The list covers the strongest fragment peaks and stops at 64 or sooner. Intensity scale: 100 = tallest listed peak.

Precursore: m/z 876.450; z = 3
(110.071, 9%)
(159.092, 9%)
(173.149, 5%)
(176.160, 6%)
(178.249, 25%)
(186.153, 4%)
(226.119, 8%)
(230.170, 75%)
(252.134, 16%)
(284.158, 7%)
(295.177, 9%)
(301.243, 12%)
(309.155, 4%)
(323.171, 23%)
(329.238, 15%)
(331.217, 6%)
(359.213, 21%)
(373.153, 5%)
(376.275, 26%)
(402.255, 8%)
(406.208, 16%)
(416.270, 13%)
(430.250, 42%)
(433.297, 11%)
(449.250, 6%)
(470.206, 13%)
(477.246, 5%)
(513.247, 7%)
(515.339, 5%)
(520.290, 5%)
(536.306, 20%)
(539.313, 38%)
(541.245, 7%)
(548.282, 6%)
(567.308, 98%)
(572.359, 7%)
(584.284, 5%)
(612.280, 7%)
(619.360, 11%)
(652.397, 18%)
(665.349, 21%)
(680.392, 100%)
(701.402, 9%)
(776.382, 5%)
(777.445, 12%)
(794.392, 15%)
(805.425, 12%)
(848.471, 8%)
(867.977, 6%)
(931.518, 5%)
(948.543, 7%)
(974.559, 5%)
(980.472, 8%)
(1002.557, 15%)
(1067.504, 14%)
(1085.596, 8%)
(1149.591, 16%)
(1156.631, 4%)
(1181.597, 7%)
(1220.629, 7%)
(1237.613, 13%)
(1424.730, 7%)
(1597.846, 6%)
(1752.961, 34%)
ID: [TMT6plex]-EAHLPPGAM[Oxidation]AAVGLSWEEC[Carbamidomethyl]K[TMT6plex] - secure, 99%
Molecular formula: C110[13C]8H185N27[15N]2O34S2; Theoretical neutral mass: 2626.3289 Da; Share of listed intensity explained: 71%; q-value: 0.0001; Protein: Fatty acid synthase (FASN, P49327); Protein positions: 612-631; Organism: Homo sapiens; Observed mass: 2626.328 Da
Fragment ions: 110.071: imm. H, 159.092: imm. W, 226.119: internal PGA, 230.170: cleaved tag, 252.134: internal PPG, 284.158: b3++, 323.171: internal PPGA, 331.217: a1, 359.213: b1, 373.153: internal PGAM[Oxidation], 376.275: y1, 402.255: a2, 430.250: b2, 470.206: internal PPGAM[Oxidation], 536.306: y2, 539.313: a3, 541.245: internal PPGAM[Oxidation]A, 567.308: b3, 652.397: a4, 665.349: y3, 680.392: b4, 776.382: y4-H2O, 777.445: b5, 794.392: y4, 931.518: b7, 974.559: a8, 980.472: y5, 1002.557: b8, 1067.504: y6, 1085.596: b9-CH4SO, 1149.591: b9, 1156.631: b10-CH4SO, 1220.629: b10, 1237.613: y8

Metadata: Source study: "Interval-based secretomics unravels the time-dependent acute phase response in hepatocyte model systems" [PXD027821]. The material is from Homo sapiens. Experimental condition: material: secretome (cell culture supernatant). Digestion: trypsin. MS instrument: Q Exactive.